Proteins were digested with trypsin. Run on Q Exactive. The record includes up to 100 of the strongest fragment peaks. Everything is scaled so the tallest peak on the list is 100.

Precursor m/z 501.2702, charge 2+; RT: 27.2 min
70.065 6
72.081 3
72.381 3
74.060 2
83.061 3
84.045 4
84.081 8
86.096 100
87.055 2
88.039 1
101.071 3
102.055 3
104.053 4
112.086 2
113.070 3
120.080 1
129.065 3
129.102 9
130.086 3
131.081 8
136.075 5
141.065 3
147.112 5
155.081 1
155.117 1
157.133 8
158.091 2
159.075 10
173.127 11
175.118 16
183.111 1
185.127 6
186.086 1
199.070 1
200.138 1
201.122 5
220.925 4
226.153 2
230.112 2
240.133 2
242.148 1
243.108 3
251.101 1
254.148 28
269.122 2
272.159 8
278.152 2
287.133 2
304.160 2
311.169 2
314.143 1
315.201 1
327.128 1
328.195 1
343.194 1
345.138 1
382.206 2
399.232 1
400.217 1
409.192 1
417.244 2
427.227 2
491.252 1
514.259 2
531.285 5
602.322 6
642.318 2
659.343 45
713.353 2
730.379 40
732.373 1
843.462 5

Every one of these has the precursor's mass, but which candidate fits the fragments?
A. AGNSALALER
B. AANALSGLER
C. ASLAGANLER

C, ASLAGANLER.

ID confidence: confident, 99%
Interpreted peaks:
mz,ion
84.045,Imm-E-H2O
86.096,Imm-L/I
87.055,Imm-N
101.071,internal AG-CO
102.055,Imm-E
112.086,Imm-R-NH3
129.065,internal AG
131.081,a(2)
141.065,b(2)-H2O
157.133,internal LA-CO
158.091,y(1)-NH3
159.075,b(2)
173.127,internal SL-CO
175.118,y(1)
183.111,internal SL-H2O
185.127,internal LA
186.086,internal AN
201.122,internal SL
242.148,internal LAG
243.108,internal GAN
254.148,b(3)-H2O
272.159,b(3)
287.133,y(2)-NH3
304.160,y(2)
314.143,internal AGAN
315.201,a(4)
343.194,b(4)
382.206,b(5)-H2O
399.232,y(3)-H2O
400.217,b(5)
417.244,y(3)
514.259,y(4)-NH3
531.285,y(4)
602.322,y(5)
642.318,y(6)-NH3
659.343,y(6)
713.353,y(7)-NH3
730.379,y(7)
843.462,y(8)